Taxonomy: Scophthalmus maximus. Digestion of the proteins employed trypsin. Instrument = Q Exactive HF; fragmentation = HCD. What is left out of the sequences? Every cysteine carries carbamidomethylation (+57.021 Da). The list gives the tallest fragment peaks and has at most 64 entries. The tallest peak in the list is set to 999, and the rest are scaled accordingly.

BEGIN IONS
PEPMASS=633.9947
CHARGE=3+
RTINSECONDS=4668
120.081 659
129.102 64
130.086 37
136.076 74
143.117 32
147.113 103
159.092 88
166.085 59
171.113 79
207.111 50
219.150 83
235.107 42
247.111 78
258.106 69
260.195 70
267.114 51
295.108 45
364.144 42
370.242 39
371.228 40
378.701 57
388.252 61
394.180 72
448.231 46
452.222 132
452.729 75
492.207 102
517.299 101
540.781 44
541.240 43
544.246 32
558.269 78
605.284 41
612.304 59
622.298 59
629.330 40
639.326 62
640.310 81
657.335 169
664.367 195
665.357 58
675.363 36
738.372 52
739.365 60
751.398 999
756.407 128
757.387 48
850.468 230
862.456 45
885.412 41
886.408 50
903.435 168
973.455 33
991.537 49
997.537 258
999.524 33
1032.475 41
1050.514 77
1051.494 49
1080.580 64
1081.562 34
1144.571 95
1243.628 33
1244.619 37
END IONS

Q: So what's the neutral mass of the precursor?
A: (m/z − 1.00728) × 3 = 1898.962 Da.

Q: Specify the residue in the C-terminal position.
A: The residue is lysine (K).

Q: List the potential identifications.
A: LGSWNVVM[Oxidation]FVSFEQIK
Chance of being right: 0.99

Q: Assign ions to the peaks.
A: 120.081 [imm. F] | 129.102 [y1-H2O] | 130.086 [y1-NH3] | 143.117 [a2] | 147.113 [y1] | 159.092 [imm. W] | 171.113 [b2] | 235.107 [int SF] | 247.111 [int VM[Oxidation]] | 260.195 [y2] | 370.242 [y3-H2O] | 371.228 [y3-NH3] | 388.252 [y3] | 394.180 [int VM[Oxidation]F] | 492.207 [int SFEQ] | 517.299 [y4] | 541.240 [b5-NH3] | 558.269 [b5] | 639.326 [b6-H2O] | 640.310 [b6-NH3] | 657.335 [b6] | 664.367 [y5] | 751.398 [y6] | 756.407 [b7] | 850.468 [y7] | 886.408 [b8-NH3] | 903.435 [b8] | 997.537 [y8] | 1050.514 [b9] | 1080.580 [y9-CH4SO] | 1144.571 [y9]